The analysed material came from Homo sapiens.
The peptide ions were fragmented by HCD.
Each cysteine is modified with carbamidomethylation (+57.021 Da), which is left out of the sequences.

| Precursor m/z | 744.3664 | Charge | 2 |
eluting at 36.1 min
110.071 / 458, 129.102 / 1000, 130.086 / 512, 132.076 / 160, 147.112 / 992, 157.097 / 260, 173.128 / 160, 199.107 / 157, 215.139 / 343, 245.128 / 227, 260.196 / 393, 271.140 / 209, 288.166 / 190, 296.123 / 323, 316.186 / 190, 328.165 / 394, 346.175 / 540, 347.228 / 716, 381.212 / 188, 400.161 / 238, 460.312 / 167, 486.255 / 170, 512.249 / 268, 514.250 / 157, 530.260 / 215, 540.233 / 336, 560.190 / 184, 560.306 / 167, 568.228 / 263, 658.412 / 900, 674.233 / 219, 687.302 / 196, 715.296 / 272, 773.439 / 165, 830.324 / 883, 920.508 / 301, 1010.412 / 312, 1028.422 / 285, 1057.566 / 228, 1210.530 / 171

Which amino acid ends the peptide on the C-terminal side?
Lysine (K)

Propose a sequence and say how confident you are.
GVNCHFDPTISLK [0.99]

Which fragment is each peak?
147.112	y(1) +K
260.196	y(2) +L
347.228	y(3) +S
460.312	y(4) +I
658.412	y(6) +PT
773.439	y(7) +D
920.508	y(8) +F
1057.566	y(9) +H
157.097	b(2) +GV
271.140	b(3) +N
568.228	b(5) +CH
715.296	b(6) +F
830.324	b(7) +D
1028.422	b(9) +PT
130.086	y(1)-NH3
1010.412	b(9)-H2O
1210.530	b(11)-H2O
129.102	a(2)
540.233	a(5)
687.302	a(6)
199.107	PT internal
215.139	TI internal
400.161	HFD internal
560.190	CHFD internal
110.071	H immonium

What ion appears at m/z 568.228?
At m/z 568.228 the ion is b(5), which denotes the first 5 residues (GVNCH), charge 1+.

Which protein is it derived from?
Betaine--homocysteine S-methyltransferase 1 (BHMT, Q93088), residues 214 to 226.

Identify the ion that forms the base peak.
The signal at m/z 129.102 corresponds to a(2), namely the first 2 residues (GV), charge 1+, minus CO.